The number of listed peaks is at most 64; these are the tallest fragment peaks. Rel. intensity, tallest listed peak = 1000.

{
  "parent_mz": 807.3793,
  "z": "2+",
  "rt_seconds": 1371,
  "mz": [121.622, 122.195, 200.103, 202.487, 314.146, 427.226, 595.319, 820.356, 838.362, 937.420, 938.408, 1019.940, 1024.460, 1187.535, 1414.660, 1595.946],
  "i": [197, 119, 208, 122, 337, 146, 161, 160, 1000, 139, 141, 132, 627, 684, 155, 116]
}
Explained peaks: {"y10": 838.362, "y13": 1187.535, "y12": 1024.460, "b3": 314.146, "b2": 200.103, "y10-H2O": 820.356, "y15": 1414.660, "b4": 427.226, "y11": 937.420}
Rank 1: AQNLYSVGGGSSGSSSR (confidence 90%)
PTMs: none; Formula: C64H104N22O27; Calculated monoisotopic mass: 1612.7441 Da; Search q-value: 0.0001; Protein match: L-type lectin-like domain-containing protein (ASPBRDRAFT_405786, A0A1L9UXJ8); Organism: Aspergillus brasiliensis; Observed mass: 1612.744 Da; Stretches of unproven order: A1-Q2, G8-R17

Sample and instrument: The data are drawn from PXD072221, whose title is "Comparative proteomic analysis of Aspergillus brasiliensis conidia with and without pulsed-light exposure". Origin (species): Aspergillus brasiliensis CBS 101740. Recorded for this sample: strain: CBS 101740; material: conidia; treatment: pulsed light; dose: 1.24 J/cm2. Protease used: trypsin. Instrument | Q Exactive HF.